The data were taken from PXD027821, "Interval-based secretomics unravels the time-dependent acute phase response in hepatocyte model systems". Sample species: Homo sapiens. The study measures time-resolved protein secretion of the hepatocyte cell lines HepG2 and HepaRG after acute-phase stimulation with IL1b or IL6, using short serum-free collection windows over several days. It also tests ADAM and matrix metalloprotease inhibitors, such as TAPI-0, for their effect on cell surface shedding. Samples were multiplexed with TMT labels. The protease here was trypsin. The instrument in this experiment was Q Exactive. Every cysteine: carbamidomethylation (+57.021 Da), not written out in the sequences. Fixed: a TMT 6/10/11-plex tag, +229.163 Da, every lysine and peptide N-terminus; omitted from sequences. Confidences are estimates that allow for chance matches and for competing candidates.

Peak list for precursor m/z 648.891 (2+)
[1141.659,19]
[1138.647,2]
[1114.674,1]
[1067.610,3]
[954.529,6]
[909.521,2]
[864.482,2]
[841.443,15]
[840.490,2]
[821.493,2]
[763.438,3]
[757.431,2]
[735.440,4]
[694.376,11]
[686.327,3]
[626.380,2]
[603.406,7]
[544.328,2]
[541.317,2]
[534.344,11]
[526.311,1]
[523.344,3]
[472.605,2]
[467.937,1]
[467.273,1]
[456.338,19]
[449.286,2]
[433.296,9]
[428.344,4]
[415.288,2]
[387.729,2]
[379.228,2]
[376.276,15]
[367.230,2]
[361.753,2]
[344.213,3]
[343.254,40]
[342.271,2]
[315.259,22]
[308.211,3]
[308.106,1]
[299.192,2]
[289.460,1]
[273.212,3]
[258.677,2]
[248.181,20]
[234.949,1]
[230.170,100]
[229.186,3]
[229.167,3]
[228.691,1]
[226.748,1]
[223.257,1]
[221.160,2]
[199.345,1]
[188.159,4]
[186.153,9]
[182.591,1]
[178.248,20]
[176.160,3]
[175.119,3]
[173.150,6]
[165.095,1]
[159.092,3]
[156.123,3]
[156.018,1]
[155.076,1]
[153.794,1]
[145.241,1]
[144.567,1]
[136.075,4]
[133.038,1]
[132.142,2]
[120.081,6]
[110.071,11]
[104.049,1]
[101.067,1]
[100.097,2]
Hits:
- LLFCTGK	70%
- LIFCTGK	25%
Measured neutral mass: 1295.767 Da
Peaks accounted for (first sequence):
y1: 376.276
y2: 433.296
y3: 534.344
y4: 694.376
y5: 841.443
y6: 954.529
b1: 343.254
b2: 456.338
b3: 603.406
b4: 763.438
b5: 864.482
y2-H2O: 415.288
a1: 315.259
a2: 428.344
a4: 735.440
F immonium: 120.081
tag ion: 230.170